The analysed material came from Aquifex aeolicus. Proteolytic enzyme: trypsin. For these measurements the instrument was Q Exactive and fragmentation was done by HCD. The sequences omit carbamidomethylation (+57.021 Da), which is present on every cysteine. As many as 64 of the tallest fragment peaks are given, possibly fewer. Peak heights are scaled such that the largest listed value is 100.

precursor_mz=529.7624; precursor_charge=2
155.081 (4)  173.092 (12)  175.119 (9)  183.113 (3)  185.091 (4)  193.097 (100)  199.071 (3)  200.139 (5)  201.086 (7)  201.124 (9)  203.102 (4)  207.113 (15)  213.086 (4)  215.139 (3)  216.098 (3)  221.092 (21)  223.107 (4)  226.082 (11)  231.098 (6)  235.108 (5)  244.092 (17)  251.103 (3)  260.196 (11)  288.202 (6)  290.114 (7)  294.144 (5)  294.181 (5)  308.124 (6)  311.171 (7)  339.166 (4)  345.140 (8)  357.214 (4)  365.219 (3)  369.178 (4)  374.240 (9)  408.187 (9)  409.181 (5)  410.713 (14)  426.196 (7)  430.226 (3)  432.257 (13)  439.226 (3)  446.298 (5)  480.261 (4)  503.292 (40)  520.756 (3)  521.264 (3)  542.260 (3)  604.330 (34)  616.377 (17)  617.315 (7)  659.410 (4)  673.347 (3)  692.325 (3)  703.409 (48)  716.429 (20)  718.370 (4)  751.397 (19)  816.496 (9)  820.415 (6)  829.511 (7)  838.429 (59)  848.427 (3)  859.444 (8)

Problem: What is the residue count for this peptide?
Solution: It has 9 residues.

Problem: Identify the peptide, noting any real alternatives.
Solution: GYSFTENLK
ID confidence: secure, 99%
Alternative assignments: nothing close

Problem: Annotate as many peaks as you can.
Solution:
260.196	y2 +LK
374.240	y3 +N
604.330	y5 +TE
751.397	y6 +F
838.429	y7 +S
221.092	b2 +GY
308.124	b3 +S
357.214	y3-17
820.415	y7-18
410.713	y7-18^2+
290.114	b3-18
193.097	a2
520.756	p-18^2+
203.102	int. TE-28
207.113	int. SF-28
213.086	int. TE-18
216.098	int. EN-28
223.107	int. YS-28
226.082	int. EN-18
231.098	int. TE
235.108	int. SF
244.092	int. EN
251.103	int. YS
345.140	int. TEN

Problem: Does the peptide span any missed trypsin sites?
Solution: No site was missed.